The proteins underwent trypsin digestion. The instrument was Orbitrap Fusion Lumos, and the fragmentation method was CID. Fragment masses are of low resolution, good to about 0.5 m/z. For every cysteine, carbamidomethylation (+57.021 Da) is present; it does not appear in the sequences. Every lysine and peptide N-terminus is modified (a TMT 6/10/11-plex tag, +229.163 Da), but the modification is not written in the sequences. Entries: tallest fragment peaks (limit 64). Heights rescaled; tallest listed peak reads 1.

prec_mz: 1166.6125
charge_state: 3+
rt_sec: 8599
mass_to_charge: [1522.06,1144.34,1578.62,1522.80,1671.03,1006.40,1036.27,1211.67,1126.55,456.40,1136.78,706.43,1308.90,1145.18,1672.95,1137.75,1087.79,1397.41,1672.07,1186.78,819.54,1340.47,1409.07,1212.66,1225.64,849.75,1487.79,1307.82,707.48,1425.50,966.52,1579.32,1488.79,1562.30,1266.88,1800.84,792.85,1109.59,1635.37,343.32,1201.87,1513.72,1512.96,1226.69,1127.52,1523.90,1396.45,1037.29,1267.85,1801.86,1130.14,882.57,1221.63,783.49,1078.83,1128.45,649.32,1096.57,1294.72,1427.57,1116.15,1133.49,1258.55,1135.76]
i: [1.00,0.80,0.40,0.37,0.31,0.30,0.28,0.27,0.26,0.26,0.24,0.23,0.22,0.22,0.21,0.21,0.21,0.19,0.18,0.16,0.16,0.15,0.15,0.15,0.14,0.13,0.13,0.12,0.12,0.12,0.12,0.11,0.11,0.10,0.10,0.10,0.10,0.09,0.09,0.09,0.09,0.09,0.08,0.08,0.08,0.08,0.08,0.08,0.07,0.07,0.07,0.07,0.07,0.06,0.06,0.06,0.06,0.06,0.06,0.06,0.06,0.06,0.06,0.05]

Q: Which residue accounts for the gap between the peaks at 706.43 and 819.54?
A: Taking the difference yields 113.11, in agreement with leucine or isoleucine (L/I), residue mass 113.08.

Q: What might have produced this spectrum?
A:
* LLPETVTIDSERNPSEYVVCFLGGSEK 99%

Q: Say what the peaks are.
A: 343.32 is b1, 456.40 is b2, 649.32 is y4, 706.43 is y5, 707.48 is y5 13C, 783.49 is b5, 819.54 is y6, 849.75 is b13^2, 882.57 is b6, 966.52 is y7, 1006.40 is b16^2, 1036.27 is y16^2, 1087.79 is b17^2, 1096.57 is b8, 1109.59 is y8-17, 1126.55 is y8, 1127.52 is y8 13C, 1144.34 is y18^2, 1186.78 is b19^2, 1201.87 is y19^2, 1211.67 is b9, 1212.66 is b9 13C, 1225.64 is y9, 1226.69 is y9 13C, 1266.88 is b20^2, 1308.90 is y21^2, 1340.47 is b21^2, 1409.07 is y23^2, 1425.50 is b23^2, 1487.79 is y11, 1488.79 is y11 13C, 1512.96 is y25-18^2, 1522.06 is y25^2, 1578.62 is y26^2, 1800.84 is y14, 1801.86 is y14 13C

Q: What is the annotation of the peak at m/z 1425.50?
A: The signal at m/z 1425.50 is annotated b23^2: the first 23 residues (LLPETVTIDSERNPSEYVVCFLG), charge 2+.

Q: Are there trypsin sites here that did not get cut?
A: 1; cleavage was missed after R12.

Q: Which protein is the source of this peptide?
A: Protein Njmu-R1 (C17orf75, Q9HAS0), residues 134 to 160.